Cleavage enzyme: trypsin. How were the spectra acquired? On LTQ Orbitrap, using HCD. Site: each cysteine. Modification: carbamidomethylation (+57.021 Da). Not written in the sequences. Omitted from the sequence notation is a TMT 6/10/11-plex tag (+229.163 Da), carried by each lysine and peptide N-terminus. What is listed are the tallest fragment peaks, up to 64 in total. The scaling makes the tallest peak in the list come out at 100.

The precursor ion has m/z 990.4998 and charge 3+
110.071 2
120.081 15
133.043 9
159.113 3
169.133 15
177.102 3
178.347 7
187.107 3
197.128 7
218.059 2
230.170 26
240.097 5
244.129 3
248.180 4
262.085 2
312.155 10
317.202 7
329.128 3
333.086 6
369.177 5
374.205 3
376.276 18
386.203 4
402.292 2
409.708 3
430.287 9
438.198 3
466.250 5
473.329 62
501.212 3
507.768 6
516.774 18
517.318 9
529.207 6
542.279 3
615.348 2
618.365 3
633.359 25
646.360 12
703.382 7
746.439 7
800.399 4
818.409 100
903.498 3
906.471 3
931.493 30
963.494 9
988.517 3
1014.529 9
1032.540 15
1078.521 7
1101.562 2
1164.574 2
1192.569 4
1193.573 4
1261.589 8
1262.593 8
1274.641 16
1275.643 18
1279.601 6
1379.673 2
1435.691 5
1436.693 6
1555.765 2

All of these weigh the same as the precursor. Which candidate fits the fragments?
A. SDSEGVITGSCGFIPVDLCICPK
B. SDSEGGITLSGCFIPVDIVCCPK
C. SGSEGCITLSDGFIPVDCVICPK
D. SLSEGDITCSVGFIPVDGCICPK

Choice D (SLSEGDITCSVGFIPVDGCICPK). Matches among the b and y ions: 6 for A, 4 for B, 5 for C and 19 for D.

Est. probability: 99%
Assigned peaks:
120.081: imm F
133.043: imm C(cam)
159.113: internal-SV-CO
169.133: internal-PV-CO
187.107: internal-SV
197.128: internal-PV
218.059: internal-GC
230.170: cleaved tag
244.129: internal-SVG
262.085: internal-TC
312.155: internal-PVD
317.202: b1
333.086: internal-DGC
369.177: internal-PVDG
376.276: y1
402.292: a2
430.287: b2
473.329: y2
517.318: b3
529.207: internal-PVDGC
615.348: y3-H2O
618.365: a4
633.359: y3
646.360: b4
703.382: b5
746.439: y4
800.399: b6-H2O
818.409: b6
903.498: a7
906.471: y5
931.493: b7
963.494: y6
1014.529: b8-H2O
1032.540: b8
1078.521: y7
1164.574: a9
1192.569: b9
1193.573: b9 13C
1261.589: b10-H2O
1262.593: b10-H2O 13C
1274.641: y9
1275.643: y9 13C
1279.601: b10
1435.691: b12
1436.693: b12 13C